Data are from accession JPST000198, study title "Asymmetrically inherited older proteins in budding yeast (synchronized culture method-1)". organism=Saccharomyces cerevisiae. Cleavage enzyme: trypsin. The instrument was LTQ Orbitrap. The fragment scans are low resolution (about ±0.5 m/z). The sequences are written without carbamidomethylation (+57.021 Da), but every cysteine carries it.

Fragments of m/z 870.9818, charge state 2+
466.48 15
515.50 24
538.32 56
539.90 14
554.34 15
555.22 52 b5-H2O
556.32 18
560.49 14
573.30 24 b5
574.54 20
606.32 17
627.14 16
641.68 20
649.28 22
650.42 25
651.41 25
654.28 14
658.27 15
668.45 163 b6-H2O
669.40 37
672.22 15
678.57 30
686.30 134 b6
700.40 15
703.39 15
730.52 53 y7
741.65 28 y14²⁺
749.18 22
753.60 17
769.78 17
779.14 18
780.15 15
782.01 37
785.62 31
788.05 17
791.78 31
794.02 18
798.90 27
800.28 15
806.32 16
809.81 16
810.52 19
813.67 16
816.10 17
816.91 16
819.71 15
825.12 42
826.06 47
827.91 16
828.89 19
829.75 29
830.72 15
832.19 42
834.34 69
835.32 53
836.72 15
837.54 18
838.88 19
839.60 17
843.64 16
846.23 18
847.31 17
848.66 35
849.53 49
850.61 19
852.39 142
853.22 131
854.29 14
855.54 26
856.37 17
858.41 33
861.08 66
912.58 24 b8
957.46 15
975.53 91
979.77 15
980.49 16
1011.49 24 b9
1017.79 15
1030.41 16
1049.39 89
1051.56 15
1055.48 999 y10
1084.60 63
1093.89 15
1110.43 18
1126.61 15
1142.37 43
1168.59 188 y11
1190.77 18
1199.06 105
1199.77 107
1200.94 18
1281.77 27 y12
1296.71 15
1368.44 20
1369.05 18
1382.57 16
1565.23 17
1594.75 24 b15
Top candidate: MQLSLLPEVGLNEAVK (almost certain, 99%)
Formula: C77H133N19O24S; Theoretical neutral mass: 1739.9492 Da; Bonds covered: 7 of 15; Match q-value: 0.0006; Taxon: Saccharomyces cerevisiae; Neutral mass: 1739.949 Da; Residues the ladder does not order: M1-Q2, L3-S4, P7-E8, G10-V15